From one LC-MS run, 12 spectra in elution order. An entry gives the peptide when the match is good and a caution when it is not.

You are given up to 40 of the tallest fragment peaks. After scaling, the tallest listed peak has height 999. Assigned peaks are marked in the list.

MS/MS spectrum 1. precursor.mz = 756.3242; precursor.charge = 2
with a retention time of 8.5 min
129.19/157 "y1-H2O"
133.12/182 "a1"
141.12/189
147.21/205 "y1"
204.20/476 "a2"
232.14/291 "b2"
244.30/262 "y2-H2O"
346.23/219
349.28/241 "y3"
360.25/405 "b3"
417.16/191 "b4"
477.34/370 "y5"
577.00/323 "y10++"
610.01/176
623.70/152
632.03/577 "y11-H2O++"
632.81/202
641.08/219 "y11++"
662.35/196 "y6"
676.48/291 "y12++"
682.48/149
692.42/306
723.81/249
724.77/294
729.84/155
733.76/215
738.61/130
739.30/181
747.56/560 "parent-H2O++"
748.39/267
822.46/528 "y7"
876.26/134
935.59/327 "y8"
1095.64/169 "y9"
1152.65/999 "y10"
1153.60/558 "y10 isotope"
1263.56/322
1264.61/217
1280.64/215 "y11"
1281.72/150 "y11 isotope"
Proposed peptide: C[Carbamidomethyl]AQGC[Carbamidomethyl]IC[Carbamidomethyl]K[Carbamidomethyl]GASDK [0.75]
Measured neutral mass: 1510.634 Da

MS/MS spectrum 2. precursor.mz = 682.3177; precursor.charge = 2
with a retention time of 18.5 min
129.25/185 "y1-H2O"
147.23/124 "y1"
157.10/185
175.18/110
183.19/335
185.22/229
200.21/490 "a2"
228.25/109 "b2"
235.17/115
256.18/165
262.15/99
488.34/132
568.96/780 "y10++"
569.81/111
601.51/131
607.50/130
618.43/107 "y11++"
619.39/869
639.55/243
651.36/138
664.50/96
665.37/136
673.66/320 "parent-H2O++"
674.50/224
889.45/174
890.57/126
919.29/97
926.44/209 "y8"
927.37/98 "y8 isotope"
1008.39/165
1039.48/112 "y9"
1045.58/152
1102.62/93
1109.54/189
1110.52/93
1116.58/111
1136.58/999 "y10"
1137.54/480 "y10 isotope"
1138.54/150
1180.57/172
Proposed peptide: QVPIC[Carbamidomethyl]GDQPEAK + a sodium ion in place of a proton (+21.982 Da) (site open) [0.40]
Measured neutral mass: 1362.621 Da

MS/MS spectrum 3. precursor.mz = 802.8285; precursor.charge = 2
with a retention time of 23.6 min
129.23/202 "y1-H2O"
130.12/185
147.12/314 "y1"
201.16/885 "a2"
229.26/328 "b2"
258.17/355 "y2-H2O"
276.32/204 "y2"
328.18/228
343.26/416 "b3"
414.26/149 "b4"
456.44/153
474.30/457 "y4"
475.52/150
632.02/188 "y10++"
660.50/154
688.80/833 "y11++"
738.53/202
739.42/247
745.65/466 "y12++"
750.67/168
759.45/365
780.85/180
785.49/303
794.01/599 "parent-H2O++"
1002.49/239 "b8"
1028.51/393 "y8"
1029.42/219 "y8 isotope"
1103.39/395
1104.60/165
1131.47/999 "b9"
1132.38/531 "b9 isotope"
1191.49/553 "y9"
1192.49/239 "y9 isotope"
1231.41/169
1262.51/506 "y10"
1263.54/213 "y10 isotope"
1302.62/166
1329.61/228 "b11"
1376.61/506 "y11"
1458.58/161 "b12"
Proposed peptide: DINAYNC[Carbamidomethyl]EEPTEK with a sodium ion in place of a proton (+21.982 Da); the site is not settled [0.90]
Species: Homo sapiens
Measured neutral mass: 1603.642 Da

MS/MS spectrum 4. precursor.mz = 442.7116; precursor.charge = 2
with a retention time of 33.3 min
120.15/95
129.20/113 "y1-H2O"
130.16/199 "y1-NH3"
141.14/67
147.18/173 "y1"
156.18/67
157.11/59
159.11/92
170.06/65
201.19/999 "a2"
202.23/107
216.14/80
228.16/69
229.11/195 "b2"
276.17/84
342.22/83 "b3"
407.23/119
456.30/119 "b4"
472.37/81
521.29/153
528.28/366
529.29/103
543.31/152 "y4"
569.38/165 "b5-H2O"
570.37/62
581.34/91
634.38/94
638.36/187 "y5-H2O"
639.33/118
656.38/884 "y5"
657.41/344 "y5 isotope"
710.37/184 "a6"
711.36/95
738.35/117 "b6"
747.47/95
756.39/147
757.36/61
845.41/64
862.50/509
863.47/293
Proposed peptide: DILNMEK and a sodium ion in place of a proton (+21.982 Da), position not fixed by the fragments [0.90]
Species: Homo sapiens
Measured neutral mass: 883.409 Da

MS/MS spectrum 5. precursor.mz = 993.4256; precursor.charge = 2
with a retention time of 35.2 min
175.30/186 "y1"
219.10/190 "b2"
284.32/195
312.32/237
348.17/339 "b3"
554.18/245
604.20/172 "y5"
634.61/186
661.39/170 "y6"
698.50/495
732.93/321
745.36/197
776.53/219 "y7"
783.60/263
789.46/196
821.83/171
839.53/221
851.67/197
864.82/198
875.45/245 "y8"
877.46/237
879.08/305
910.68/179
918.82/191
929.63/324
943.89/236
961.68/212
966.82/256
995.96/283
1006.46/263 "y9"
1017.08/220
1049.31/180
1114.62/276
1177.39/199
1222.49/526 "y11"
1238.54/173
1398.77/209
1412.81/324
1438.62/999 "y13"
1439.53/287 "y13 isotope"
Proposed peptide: M[Oxidation]AETVDTSEMVN[Deamidated]GATEQR [0.99]
Molecular formula: C77H128N22O35S2
Species: Homo sapiens
Measured neutral mass: 1984.837 Da

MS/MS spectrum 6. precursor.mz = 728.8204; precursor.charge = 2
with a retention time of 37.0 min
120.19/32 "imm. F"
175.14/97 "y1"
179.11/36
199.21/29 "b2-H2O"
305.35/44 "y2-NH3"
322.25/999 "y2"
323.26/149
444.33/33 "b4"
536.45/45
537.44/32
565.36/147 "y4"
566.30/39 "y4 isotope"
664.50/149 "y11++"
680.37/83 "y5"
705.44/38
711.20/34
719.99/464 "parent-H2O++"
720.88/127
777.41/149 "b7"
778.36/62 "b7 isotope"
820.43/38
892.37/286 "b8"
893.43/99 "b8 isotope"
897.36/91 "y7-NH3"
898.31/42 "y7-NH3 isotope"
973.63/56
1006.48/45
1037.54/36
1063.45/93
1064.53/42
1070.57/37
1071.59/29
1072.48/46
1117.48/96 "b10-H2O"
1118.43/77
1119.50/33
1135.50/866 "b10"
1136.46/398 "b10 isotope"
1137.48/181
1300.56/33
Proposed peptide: ESVQVPDDQDFR with a sodium ion in place of a proton (+21.982 Da) (unlocalised) [0.90]
Species: Homo sapiens
Measured neutral mass: 1455.626 Da

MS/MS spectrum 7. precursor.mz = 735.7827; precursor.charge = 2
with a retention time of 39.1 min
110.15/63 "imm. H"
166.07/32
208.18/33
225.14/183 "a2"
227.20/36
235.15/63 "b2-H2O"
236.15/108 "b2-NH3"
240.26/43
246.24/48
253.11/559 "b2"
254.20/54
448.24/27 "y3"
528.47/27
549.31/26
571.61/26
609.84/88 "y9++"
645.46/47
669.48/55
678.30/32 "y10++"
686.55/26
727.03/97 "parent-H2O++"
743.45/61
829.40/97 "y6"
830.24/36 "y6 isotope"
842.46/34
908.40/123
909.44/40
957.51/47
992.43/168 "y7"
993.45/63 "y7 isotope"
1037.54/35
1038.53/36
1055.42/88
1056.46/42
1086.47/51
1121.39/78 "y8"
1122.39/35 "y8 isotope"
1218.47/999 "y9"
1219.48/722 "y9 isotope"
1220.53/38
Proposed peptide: DHPEYPFHDEY with a sodium ion in place of a proton (+21.982 Da) (unlocalised) [0.90]
Species: Homo sapiens
Measured neutral mass: 1469.551 Da

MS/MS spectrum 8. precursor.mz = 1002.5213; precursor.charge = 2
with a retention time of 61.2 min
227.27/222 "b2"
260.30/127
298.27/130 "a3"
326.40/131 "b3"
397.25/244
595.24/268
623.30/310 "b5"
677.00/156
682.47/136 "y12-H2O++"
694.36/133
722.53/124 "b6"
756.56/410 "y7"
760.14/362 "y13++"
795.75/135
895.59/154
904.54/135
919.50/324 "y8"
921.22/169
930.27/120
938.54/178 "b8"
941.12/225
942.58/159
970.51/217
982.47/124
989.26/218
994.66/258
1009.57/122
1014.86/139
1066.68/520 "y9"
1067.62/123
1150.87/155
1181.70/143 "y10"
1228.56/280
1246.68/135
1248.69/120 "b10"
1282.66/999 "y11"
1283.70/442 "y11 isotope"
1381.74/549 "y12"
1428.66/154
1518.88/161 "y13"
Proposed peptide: LLVC[Carbamidomethyl]HVTDFYPGSIQVR [0.99]
Molecular formula: C91H142N24O25S
Species: Homo sapiens
Measured neutral mass: 2003.028 Da
Cleavage: one end was not made by the enzyme

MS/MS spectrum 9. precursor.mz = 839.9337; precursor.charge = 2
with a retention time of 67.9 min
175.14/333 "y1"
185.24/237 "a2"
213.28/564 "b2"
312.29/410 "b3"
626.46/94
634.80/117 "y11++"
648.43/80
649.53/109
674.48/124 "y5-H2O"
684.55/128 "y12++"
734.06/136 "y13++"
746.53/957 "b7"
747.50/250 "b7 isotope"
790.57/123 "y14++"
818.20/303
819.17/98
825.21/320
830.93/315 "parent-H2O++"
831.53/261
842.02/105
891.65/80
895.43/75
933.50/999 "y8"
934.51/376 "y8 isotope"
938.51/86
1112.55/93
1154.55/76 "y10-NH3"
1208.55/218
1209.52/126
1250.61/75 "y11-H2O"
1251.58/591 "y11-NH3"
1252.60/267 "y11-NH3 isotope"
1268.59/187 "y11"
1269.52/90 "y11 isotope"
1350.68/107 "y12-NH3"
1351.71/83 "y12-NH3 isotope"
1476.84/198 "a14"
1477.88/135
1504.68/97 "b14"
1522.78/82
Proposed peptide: VLVVPTDGSPWLSMR and a sodium ion in place of a proton (+21.982 Da), position not fixed by the fragments [0.40]
Measured neutral mass: 1677.853 Da

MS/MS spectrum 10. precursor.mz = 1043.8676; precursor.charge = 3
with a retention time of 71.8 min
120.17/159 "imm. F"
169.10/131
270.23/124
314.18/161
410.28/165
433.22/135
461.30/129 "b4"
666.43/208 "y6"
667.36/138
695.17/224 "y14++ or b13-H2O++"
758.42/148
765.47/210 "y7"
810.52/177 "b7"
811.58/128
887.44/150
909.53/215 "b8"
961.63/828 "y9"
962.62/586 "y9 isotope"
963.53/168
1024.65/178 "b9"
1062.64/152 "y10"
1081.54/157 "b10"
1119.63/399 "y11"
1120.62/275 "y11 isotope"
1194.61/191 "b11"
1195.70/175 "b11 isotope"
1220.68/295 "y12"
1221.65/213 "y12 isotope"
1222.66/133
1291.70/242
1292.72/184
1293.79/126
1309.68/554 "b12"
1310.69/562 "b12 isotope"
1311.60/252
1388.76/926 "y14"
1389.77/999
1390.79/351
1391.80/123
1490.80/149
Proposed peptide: PIHLSFDVDGLDPSFTPATGTPVVGGLTYR [0.99]
Molecular formula: C143H217N35O44
Species: Homo sapiens
Measured neutral mass: 3128.581 Da

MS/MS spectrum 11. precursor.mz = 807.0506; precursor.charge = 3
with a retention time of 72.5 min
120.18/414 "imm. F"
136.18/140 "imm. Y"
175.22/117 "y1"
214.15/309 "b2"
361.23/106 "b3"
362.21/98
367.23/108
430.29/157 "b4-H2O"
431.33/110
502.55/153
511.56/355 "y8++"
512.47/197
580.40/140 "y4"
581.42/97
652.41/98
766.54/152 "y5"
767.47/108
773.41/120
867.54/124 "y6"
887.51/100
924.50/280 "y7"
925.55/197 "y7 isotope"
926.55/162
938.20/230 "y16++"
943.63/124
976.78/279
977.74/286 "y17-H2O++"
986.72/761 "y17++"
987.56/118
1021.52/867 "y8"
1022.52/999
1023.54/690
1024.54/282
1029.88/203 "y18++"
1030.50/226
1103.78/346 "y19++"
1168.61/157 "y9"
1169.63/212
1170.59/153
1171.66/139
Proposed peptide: VNFSPPGDTNSLFPGTWYLER + a sodium ion in place of a proton (+21.982 Da) (site open) [0.90]
Species: Homo sapiens
Measured neutral mass: 2418.130 Da

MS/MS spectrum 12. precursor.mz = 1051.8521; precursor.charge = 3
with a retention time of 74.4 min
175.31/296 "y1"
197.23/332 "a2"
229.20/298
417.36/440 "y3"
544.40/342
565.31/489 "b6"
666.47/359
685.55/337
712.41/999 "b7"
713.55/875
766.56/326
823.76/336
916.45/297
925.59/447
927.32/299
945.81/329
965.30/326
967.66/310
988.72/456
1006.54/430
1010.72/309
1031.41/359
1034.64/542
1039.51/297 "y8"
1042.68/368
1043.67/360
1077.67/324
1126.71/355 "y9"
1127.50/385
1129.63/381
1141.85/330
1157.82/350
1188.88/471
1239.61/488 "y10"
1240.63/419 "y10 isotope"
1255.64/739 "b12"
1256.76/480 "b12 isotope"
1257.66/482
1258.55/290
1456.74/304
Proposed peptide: HSGGLLFPPSYVPVVM[Oxidation]SELSDQMTFIER picked at isotope +1 [0.80] or HSGGLLFPPSYVPVVM[Oxidation]SELSDQ[Deamidated]MTFIER [0.05]
Species: Homo sapiens
Measured neutral mass: 3152.534 Da (M+1 peak)

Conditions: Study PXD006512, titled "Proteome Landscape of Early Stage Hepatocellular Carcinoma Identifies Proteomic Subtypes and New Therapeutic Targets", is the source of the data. Taxon: Homo sapiens. Enzyme used for proteolysis: trypsin. The fragmentation method was HCD, and the measurements were made on Orbitrap Fusion. Fragment tolerance: 0.5 m/z.